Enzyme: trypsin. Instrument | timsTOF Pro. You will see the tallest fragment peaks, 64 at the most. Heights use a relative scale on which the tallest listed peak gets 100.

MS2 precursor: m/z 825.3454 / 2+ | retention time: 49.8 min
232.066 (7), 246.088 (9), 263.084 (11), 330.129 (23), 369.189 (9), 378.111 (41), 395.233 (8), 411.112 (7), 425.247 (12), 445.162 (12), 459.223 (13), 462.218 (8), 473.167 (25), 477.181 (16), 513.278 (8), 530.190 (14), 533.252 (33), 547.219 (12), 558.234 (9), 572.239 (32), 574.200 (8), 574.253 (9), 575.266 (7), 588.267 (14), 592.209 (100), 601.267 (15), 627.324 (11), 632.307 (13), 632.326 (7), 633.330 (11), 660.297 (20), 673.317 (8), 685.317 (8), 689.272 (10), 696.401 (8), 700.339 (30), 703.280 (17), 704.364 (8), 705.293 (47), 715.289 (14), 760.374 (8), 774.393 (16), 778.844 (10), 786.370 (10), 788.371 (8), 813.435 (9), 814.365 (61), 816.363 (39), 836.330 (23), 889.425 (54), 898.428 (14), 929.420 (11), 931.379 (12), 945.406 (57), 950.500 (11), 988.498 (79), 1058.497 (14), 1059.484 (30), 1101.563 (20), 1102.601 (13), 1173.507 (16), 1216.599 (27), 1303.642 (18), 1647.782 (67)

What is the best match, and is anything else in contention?
LEPMEDVMIDVDDE
Reliability: 99%

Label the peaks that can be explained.
263.084 y2+ +DE | 378.111 y3+ +D | 477.181 y4+ +V | 592.209 y5+ +D | 705.293 y6+ +I | 836.330 y7+ +M | 715.289 b6+ | 814.365 b7+ +V | 945.406 b8+ +M | 1058.497 b9+ +I | 1173.507 b10+ +D | 574.200 y5-H2O+ | 786.370 a7+ | 330.129 int DVD | 459.223 int DVMI | 473.167 int PMED | 572.239 int PMEDV | 703.280 int PMEDVM

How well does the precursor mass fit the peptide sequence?
Calculation gives m/z 825.3497, hence an error of -5.2 ppm.

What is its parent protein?
Large ribosomal subunit assembly factor BipA (bipA, A0A0H3C6J8), residues 404 to 417.

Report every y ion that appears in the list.
y2, y3, y4, y5, y6 and y7.